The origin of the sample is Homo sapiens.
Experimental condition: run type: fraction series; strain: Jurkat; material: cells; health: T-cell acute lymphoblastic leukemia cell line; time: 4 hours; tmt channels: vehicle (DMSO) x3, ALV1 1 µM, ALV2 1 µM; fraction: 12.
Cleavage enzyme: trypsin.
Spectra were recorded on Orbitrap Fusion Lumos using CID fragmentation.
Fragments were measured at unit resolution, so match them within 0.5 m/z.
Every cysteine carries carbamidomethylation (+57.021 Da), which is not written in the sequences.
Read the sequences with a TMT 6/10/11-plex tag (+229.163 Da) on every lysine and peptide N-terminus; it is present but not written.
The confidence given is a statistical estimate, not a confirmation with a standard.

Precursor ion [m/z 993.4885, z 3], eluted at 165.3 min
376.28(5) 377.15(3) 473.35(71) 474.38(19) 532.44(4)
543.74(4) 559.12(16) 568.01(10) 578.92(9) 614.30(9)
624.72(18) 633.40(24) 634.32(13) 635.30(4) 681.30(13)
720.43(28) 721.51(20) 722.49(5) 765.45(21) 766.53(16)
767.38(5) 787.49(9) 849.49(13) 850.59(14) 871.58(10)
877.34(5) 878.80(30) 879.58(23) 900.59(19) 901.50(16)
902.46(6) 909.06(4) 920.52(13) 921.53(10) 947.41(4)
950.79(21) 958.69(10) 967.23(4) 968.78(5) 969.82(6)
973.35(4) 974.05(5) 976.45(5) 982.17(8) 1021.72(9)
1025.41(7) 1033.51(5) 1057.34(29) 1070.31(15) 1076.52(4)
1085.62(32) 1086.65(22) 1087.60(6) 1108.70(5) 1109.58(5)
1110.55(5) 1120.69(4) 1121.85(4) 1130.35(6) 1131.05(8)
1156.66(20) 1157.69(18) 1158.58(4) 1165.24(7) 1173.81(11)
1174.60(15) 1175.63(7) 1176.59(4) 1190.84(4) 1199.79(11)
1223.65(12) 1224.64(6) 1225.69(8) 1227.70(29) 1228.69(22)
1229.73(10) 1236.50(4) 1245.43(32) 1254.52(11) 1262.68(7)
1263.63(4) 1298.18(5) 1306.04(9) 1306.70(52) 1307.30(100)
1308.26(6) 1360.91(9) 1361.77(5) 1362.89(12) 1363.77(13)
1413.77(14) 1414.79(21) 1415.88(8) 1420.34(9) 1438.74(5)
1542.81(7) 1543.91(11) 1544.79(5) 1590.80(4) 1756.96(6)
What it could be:
- EVDDVLGGAAAWENVDSTAESCPK (near certain)
Modifications: only the fixed ones
Elemental formula: C121[13C]8H202N30[15N]2O46S
Calculated monoisotopic mass: 2977.4381 Da
Precursor error: +1.9 ppm
Intensity explained: 34%
Bond coverage: 15 of 23
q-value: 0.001
Source protein: DNA-directed RNA polymerase III subunit RPC10 (POLR3K, Q9Y2Y1)
Protein's organism: Homo sapiens
Residues the ladder does not order: E1-V5, G7-A9, N14-V15, S17-T18
Identified fragments:
376.28 y1
473.35 y2
474.38 y2+i
633.40 y3
634.32 y3+i
720.43 y4
787.49 b5
849.49 y5
878.80 b15(2+)
900.59 b6
920.52 y6
947.41 y15(2+)
974.05 y16-H2O(2+)
1085.62 b9
1086.65 b9+i
1108.70 y8
1156.66 b10
1173.81 b21(2+)
1223.65 y9
1224.64 y9+i
1227.70 b11
1228.69 b11+i
1413.77 b12
1542.81 b13